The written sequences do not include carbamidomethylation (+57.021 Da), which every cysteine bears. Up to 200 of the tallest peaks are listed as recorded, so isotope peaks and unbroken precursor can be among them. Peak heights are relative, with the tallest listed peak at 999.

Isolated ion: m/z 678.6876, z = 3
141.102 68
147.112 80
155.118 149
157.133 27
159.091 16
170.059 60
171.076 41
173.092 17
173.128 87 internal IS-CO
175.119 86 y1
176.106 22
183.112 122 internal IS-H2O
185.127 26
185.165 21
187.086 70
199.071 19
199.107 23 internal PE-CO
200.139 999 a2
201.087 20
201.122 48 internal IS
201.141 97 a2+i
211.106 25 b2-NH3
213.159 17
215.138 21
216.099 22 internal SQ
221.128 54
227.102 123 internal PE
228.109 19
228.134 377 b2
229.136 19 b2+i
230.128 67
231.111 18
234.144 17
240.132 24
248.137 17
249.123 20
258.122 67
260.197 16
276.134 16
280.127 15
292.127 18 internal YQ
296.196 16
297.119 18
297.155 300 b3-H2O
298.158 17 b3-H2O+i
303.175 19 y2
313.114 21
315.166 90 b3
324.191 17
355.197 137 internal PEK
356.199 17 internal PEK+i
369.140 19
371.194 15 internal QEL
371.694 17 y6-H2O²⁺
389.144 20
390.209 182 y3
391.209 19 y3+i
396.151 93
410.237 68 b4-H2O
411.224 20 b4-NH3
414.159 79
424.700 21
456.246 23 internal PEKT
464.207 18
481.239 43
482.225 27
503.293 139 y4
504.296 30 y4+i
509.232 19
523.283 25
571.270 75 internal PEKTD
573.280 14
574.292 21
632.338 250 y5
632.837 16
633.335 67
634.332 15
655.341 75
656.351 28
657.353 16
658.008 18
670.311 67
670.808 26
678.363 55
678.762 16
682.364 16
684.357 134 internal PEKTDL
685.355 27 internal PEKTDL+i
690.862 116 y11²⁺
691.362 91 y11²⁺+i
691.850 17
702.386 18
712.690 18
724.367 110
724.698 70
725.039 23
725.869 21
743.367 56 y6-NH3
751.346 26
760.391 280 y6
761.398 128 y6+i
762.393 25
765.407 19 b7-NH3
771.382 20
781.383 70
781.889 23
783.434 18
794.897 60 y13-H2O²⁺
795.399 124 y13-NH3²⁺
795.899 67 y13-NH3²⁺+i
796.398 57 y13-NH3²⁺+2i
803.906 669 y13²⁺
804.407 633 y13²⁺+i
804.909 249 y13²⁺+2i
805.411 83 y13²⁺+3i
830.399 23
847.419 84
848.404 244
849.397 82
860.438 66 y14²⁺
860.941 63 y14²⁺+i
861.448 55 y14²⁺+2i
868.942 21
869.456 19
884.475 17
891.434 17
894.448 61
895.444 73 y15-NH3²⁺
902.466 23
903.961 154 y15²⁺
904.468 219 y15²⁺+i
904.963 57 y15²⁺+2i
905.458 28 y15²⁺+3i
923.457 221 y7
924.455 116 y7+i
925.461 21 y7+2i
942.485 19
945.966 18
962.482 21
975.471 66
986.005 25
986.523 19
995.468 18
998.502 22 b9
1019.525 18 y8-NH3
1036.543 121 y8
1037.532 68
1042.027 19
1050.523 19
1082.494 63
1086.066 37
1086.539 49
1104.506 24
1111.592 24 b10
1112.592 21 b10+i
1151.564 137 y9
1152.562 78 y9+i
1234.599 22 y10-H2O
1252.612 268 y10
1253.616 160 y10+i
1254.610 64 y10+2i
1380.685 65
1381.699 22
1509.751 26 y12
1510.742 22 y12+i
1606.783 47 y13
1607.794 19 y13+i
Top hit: NISLPEKTDLYQELSQR
Probability correct: 0.99
Modified residues: none | Theoretical neutral mass: 2033.0429 Da | Matched intensity: 70% | Cleavages seen: 15 of 16 | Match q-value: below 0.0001 | Observed mass: 2033.041 Da | Stretches of unproven order: N1-I2
Another precursor seems to contribute: QFSFPSIDSDSK (2+), giving y1 147.112, y2 234.144, b2 276.134, y7 751.346, y8 848.404, y9 995.468, y10 1082.494

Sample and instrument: The sample comes from Nasonia vitripennis. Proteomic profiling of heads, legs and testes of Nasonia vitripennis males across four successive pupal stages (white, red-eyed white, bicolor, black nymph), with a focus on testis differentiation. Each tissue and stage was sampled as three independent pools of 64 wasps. Digested with trypsin. Acquired on Q Exactive HF.